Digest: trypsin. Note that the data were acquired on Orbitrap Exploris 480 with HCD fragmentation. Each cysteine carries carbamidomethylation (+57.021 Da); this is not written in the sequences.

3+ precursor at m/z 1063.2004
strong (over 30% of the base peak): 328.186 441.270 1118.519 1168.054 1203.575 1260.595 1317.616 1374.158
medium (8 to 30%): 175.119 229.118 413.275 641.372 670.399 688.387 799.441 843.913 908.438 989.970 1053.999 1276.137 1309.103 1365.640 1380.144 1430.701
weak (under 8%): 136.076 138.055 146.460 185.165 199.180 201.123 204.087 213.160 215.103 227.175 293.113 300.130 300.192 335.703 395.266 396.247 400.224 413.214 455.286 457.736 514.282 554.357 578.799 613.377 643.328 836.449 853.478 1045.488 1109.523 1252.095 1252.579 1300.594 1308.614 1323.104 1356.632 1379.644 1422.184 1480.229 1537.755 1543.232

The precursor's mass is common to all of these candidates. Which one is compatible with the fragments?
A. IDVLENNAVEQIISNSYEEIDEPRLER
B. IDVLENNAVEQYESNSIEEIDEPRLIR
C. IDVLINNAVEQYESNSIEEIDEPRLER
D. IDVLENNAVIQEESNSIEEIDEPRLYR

C fits best.

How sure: firm, 99%
Peaks accounted for:
175.119: y1 +R
670.399: y5
335.703: y5++
799.441: y6 +E
400.224: y6++
457.736: y7++ +D
514.282: y8++ +I
578.799: y9++ +E
643.328: y10++ +E
843.913: y14++
908.438: y15++ +E
989.970: y16++ +Y
1053.999: y17++ +Q
1118.519: y18++ +E
1168.054: y19++ +V
1203.575: y20++ +A
1260.595: y21++ +N
1317.616: y22++ +N
1374.158: y23++ +I
1430.701: y24++ +L
1480.229: y25++ +V
1537.755: y26++ +D
229.118: b2 +ID
328.186: b3 +V
441.270: b4 +L
554.357: b5 +I
853.478: b8 +NNA
1045.488: y17-NH3++
1109.523: y18-H2O++
1308.614: y22-H2O++
1309.103: y22-NH3++
1365.640: y23-NH3++
1422.184: y24-NH3++
836.449: b8-NH3
201.123: a2
300.192: a3
413.275: a4
185.165: int VL-CO
199.180: int LI-CO
213.160: int VL
215.103: int DV
227.175: int LI
293.113: int YE
300.130: int NNA
413.214: int INNA
136.076: immonium Y